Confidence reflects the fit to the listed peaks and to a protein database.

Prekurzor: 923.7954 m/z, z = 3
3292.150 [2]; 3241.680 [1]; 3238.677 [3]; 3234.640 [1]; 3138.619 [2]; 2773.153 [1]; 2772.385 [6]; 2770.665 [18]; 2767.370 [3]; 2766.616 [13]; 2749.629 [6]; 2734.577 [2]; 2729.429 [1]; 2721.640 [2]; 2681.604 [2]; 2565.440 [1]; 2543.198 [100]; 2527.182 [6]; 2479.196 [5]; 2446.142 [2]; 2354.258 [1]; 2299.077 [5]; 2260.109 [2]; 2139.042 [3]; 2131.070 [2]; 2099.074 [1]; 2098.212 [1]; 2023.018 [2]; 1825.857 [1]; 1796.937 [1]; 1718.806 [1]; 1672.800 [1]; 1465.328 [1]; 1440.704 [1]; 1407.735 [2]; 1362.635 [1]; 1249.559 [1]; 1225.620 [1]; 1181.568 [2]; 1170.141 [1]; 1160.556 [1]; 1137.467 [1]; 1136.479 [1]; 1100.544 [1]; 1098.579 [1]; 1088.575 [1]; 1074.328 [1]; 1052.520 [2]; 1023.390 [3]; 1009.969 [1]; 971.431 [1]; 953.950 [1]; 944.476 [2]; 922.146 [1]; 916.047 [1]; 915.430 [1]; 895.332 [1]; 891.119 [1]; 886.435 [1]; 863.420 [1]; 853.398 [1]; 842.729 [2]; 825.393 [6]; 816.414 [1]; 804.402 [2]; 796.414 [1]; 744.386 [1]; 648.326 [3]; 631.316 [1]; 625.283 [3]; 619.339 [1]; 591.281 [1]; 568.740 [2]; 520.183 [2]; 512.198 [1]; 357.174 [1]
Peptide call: ILPFC(cam)DEVM(ox)QLLLENLGNENVHR
Posterior probability: 0.90
Formula: C120H193N33O38S2 | Theoretical neutral mass: 2768.3626 Da | Precursor error: +0.6 ppm | Explained intensity: 50% | Bonds covered: 9 of 22 | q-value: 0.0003 | From protein: Importin subunit beta-1 (Kpnb1, P70168) | Organism: Mus musculus | Neutral mass: 2768.364 Da | Peptide ends: one end was not made by the enzyme | Stretches of unproven order: D6-Q10, N15-L16, G17-R23
Peak labels: 825.39 is y7, 1052.52 is y9, 1181.57 is y10, 591.28 is y10^2, 1407.74 is y12, 2139.04 is y18, 2299.08 is y19, 2446.14 is y20, 2543.20 is y21, 631.32 is b5, 1249.56 is b10, 1362.64 is b11, 2479.20 is y21-CH4SO, 357.17 is LEN internal, 520.18 is PFC(cam)D internal

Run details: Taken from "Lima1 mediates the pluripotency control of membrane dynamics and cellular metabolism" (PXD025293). The sample material stems from Mus musculus. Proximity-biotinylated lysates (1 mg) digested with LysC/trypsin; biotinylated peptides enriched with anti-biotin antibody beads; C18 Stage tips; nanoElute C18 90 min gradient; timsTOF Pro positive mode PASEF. The enzyme used for digestion was trypsin. Run on timsTOF Pro. The peak lists were processed by MaxQuant, which moves fragments of known charge to their 1+ m/z.